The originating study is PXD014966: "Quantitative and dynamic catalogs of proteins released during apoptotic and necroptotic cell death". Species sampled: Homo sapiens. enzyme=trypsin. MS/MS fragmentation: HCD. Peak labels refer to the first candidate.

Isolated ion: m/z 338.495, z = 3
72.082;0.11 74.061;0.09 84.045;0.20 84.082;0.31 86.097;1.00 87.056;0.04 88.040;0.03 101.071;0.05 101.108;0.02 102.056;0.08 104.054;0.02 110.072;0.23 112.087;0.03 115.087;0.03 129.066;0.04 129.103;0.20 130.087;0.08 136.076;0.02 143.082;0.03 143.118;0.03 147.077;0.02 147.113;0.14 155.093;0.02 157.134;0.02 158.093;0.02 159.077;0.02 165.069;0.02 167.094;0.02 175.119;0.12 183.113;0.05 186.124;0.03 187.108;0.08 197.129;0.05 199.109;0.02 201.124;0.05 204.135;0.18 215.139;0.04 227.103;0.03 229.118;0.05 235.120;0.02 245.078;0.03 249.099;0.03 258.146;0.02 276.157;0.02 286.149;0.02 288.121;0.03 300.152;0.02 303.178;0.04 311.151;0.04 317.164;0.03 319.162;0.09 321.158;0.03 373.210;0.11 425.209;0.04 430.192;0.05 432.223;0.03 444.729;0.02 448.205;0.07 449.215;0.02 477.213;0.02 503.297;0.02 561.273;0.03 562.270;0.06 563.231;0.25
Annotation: 147.113 [y1], 74.061 [y1++], 276.157 [y2], 373.210 [y3], 187.108 [y3++], 129.103 [y1-H2O], 130.087 [y1-NH3], 258.146 [y2-H2O], 311.151 [y5-H2O++], 425.209 [y7-NH3++], 317.164 [precursor-CH4SO+++], 72.082 [imm. V], 84.045 [imm. E-H2O], 84.082 [imm. K-NH3], 101.071 [imm. Q], 101.108 [imm. K], 102.056 [imm. E], 104.054 [imm. M], 110.072 [imm. H]
Plausible peptides:
1) M(+15.99)QVEHPEK (70%)
Precursor neutral mass: 1012.463 Da